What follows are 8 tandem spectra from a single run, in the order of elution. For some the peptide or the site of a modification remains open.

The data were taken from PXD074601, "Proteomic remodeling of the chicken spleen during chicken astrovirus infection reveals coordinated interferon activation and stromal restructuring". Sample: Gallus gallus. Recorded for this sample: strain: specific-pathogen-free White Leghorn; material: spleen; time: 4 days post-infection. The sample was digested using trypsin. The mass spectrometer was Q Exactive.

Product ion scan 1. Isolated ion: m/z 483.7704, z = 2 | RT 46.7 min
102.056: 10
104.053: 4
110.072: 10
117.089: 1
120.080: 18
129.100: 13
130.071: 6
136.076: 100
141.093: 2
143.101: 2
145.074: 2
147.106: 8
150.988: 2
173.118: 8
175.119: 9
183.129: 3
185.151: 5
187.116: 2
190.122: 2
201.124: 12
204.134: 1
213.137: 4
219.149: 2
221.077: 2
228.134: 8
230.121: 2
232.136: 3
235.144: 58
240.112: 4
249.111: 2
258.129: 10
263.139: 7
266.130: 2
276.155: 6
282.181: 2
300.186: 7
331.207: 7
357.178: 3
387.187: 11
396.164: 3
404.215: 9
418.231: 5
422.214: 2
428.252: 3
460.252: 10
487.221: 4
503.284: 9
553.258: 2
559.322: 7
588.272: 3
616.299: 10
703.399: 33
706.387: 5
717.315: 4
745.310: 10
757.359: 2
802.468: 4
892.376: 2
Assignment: YVSLVQEK isolated at M+1
Certainty: 98%
Backbone bonds with an ion: 5 of 7
Annotated peaks: 102.056 -> Imm-E, 136.076 -> Imm-Y, 201.124 -> int(SL), 228.134 -> int(VQ), 235.144 -> a2, 263.139 -> b2, 276.155 -> y2, 357.178 -> int(VQE), 387.187 -> y3-NH3, 404.215 -> y3, 428.252 -> int(SLVQ), 503.284 -> y4, 703.399 -> y6, 802.468 -> y7

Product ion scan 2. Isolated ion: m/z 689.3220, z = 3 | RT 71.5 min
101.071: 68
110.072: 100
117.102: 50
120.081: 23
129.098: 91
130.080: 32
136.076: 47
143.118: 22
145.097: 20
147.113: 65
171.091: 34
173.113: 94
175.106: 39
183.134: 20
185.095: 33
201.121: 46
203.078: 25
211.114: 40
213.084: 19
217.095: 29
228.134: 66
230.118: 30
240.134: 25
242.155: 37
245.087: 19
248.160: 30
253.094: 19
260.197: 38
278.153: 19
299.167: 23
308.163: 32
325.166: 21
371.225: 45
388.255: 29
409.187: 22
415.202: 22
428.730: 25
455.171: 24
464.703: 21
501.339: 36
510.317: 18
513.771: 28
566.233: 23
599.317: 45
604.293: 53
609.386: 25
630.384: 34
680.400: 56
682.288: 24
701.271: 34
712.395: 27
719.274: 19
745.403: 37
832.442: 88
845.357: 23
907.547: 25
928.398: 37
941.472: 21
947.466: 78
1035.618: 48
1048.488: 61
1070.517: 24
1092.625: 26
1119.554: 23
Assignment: VQAMHDYTATDSDELQLK isolated at M+1
Certainty: 99%
Backbone bonds with an ion: 13 of 17
Annotated peaks: 101.071 -> Imm-Q, 110.072 -> Imm-H, 136.076 -> Imm-Y, 147.113 -> y1, 228.134 -> b2, 260.197 -> y2, 299.167 -> b3, 371.225 -> y3-NH3, 388.255 -> y3, 455.171 -> int(AMHD), 464.703 -> b8-H2O++, 501.339 -> y4, 630.384 -> y5, 682.288 -> b6, 745.403 -> y6, 832.442 -> y7, 845.357 -> b7, 928.398 -> b8-H2O, 947.466 -> y8, 1119.554 -> y10

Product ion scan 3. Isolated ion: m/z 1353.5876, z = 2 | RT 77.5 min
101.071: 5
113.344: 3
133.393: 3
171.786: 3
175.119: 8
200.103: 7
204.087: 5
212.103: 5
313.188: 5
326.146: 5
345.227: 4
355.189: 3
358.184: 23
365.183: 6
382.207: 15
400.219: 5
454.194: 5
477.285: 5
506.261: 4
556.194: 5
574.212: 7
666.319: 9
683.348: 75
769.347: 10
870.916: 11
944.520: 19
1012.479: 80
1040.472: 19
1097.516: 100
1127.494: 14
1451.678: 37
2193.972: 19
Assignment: NDQDTWDYTNPNLSGQGDPGGNPNK isolated at M+2
Certainty: 60%
Annotated peaks: 101.071 -> Imm-Q, 212.103 -> int(PGG), 326.146 -> int(NPN), 556.194 -> b5-H2O, 574.212 -> b5, 666.319 -> y7-NH3, 683.348 -> y7, 1040.472 -> y11, 1127.494 -> y12, 1451.678 -> y15

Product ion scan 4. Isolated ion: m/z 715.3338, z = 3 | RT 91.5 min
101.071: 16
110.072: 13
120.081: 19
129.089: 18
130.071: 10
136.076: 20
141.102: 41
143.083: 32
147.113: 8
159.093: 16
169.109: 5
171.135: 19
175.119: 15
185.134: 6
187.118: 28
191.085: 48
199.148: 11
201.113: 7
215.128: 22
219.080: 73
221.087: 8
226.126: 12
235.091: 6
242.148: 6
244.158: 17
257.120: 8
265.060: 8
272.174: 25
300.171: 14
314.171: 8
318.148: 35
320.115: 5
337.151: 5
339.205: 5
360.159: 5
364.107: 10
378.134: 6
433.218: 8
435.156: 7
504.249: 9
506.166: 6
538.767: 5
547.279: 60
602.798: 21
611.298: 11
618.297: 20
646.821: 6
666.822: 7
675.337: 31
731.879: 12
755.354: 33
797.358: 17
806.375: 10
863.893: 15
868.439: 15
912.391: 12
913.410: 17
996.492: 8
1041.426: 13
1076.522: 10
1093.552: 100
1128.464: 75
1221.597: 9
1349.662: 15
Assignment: SMVVDC(mmts)IGAQPQLHNAGSNR isolated at M+1
Certainty: 99%
Backbone bonds with an ion: 16 of 19
Annotated peaks: 101.071 -> Imm-Q, 110.072 -> Imm-H, 175.119 -> y1, 191.085 -> a2, 219.080 -> b2, 242.148 -> int(QL), 314.171 -> int(VVD), 318.148 -> b3, 339.205 -> int(PQL), 433.218 -> y4, 504.249 -> y5, 538.767 -> y10-NH3++, 547.279 -> y10++, 602.798 -> y11-NH3++, 611.298 -> y11++, 618.297 -> y6, 646.821 -> y12++, 666.822 -> y13-NH3++, 675.337 -> y13++, 731.879 -> y14++, 755.354 -> y7, 797.358 -> y15-H2O++, 806.375 -> y15++, 863.893 -> y16++, 868.439 -> y8, 913.410 -> y17++, 996.492 -> y9, 1076.522 -> y10-NH3, 1093.552 -> y10, 1221.597 -> y11, 1349.662 -> y13

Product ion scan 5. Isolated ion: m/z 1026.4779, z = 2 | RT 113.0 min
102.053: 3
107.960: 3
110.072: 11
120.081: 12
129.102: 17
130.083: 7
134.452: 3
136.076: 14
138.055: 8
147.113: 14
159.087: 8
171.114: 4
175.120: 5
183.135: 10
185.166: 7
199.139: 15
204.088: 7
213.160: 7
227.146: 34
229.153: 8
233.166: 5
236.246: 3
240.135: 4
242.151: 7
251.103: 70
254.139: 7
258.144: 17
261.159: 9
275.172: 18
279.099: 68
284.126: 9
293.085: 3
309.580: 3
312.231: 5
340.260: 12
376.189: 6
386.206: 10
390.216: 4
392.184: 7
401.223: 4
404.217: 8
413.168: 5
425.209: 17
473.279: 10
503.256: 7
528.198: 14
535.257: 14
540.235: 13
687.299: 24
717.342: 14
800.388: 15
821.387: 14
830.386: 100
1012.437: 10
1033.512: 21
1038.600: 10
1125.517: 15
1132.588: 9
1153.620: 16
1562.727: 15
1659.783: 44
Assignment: DYLPEGEDVHTFLMEQK isolated at M+1
Certainty: 99%
Backbone bonds with an ion: 10 of 16
Annotated peaks: 110.072 -> Imm-H, 120.081 -> Imm-F, 129.102 -> y1-H2O, 136.076 -> Imm-Y, 147.113 -> y1, 233.166 -> int(FL-CO), 251.103 -> a2, 258.144 -> y2-NH3, 261.159 -> int(FL), 275.172 -> y2, 279.099 -> b2, 284.126 -> int(PEG), 386.206 -> y3-H2O, 392.184 -> b3, 404.217 -> y3, 413.168 -> int(PEGE), 503.256 -> int(YLPE), 528.198 -> int(PEGED), 535.257 -> y4, 717.342 -> y12++, 821.387 -> y14-H2O++, 830.386 -> y14++, 1033.512 -> y8, 1132.588 -> y9, 1562.727 -> y13, 1659.783 -> y14

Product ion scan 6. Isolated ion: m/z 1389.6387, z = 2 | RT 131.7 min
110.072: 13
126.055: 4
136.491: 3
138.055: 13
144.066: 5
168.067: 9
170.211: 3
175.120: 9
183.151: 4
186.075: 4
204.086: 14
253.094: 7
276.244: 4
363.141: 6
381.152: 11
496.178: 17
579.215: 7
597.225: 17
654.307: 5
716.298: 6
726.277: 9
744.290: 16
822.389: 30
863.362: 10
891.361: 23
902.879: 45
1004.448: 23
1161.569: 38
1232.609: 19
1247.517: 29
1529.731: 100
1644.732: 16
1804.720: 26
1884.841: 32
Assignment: DQHDTFFLQDPAEAPELPANYMAR isolated at M+2
Certainty: 99%
Backbone bonds with an ion: 12 of 23
Annotated peaks: 110.072 -> Imm-H, 175.120 -> y1, 253.094 -> int(HD), 363.141 -> b3-H2O, 381.152 -> b3, 496.178 -> b4, 579.215 -> b5-H2O, 597.225 -> b5, 654.307 -> y5, 716.298 -> a6, 726.277 -> b6-H2O, 744.290 -> b6, 822.389 -> y7, 863.362 -> a7, 891.361 -> b7, 1004.448 -> b8, 1161.569 -> y10, 1232.609 -> y11, 1247.517 -> b10, 1529.731 -> y14

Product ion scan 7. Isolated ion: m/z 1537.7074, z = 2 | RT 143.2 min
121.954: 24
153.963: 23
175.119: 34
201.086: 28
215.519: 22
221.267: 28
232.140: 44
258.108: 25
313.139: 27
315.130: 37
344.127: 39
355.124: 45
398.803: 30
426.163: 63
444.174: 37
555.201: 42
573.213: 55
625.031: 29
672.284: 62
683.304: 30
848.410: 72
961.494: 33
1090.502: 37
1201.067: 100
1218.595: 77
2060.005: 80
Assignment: EEGGAEVPMDPEIMEIQQELGSTGSQVGR isolated at M+1
Certainty: 60%
Alternatives: EEGGAEVPMDPEIMEIQ(deam)QELGSTGSQVGR (confidence 25%)
Deamidation and a 13C precursor both add about 1 Da.
Annotated peaks, taking the likeliest candidate: 175.119 -> y1, 201.086 -> int(AE), 232.140 -> y2, 258.108 -> int(QE), 315.130 -> int(EGGA), 344.127 -> int(PMD), 355.124 -> b4-H2O, 426.163 -> b5-H2O, 444.174 -> b5, 555.201 -> b6-H2O, 573.213 -> b6, 672.284 -> b7, 683.304 -> int(PMDPEI), 848.410 -> y9, 961.494 -> y10, 1218.595 -> y12

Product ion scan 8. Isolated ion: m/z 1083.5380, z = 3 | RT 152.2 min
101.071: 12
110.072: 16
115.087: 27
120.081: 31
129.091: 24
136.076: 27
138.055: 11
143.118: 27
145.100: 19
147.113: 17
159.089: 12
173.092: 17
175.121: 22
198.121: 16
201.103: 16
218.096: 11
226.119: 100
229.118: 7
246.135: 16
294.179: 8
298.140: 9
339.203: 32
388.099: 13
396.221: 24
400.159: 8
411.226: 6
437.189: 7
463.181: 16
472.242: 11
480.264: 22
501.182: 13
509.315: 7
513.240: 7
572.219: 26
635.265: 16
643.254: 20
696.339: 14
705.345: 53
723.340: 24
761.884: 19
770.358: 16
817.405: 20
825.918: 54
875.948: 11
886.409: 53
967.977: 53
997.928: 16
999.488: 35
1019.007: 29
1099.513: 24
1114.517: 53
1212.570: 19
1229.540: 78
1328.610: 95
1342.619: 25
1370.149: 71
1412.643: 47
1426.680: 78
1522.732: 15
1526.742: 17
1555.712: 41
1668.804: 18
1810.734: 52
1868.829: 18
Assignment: GLPQLGTLGAGNHYAEIQVVDDIYNEYAAR isolated at M+1
Certainty: 90%
Backbone bonds with an ion: 12 of 29
Annotated peaks: 101.071 -> Imm-Q, 110.072 -> Imm-H, 136.076 -> Imm-Y, 143.118 -> a2, 175.121 -> y1, 198.121 -> int(PQ-CO), 226.119 -> int(PQ), 229.118 -> int(DI), 339.203 -> int(LPQ), 396.221 -> b4, 480.264 -> y4, 509.315 -> b5, 705.345 -> y6-H2O, 723.340 -> y6, 825.918 -> y14-H2O++, 886.409 -> y7, 999.488 -> y8, 1114.517 -> y9, 1229.540 -> y10, 1328.610 -> y11, 1370.149 -> y25++, 1426.680 -> y26++, 1555.712 -> y13, 1668.804 -> y14